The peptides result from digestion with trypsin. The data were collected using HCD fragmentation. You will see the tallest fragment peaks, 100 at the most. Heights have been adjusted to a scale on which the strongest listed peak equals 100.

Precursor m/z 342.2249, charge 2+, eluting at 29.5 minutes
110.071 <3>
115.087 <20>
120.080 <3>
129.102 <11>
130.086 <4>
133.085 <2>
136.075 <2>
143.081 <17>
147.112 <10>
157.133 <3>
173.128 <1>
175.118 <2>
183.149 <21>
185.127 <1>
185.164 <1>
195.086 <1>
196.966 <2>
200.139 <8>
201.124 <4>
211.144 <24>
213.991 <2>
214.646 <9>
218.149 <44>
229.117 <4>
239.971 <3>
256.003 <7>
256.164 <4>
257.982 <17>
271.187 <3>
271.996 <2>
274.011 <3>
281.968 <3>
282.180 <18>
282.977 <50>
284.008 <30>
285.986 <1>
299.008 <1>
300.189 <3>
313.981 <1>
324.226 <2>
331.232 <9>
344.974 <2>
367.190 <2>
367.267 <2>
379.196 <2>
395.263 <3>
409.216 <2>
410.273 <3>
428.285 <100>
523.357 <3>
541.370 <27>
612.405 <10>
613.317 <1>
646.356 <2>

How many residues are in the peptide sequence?
Residue count: 7.

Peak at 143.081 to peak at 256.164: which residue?
Difference 113.083, in line with leucine or isoleucine (L/I) (residue mass 113.084).

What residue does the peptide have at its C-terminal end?
Lysine (K)

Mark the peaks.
[(147.112, "y1"), (218.149, "y2"), (331.232, "y3"), (428.285, "y4"), (214.646, "y4++"), (541.370, "y5"), (271.187, "y5++"), (612.405, "y6"), (143.081, "b2"), (256.164, "b3"), (129.102, "y1-H2O"), (130.086, "y1-NH3"), (200.139, "y2-H2O"), (201.124, "y2-NH3"), (410.273, "y4-H2O"), (115.087, "a2"), (157.133, "AI-CO internal"), (183.149, "IP-CO internal"), (185.127, "AI internal"), (211.144, "IP internal"), (282.180, "AIP internal"), (324.226, "IPI internal"), (395.263, "AIPI internal")]

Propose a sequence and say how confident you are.
AAIPIAK
Certainty: 99%

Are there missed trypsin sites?
Missed sites: 0.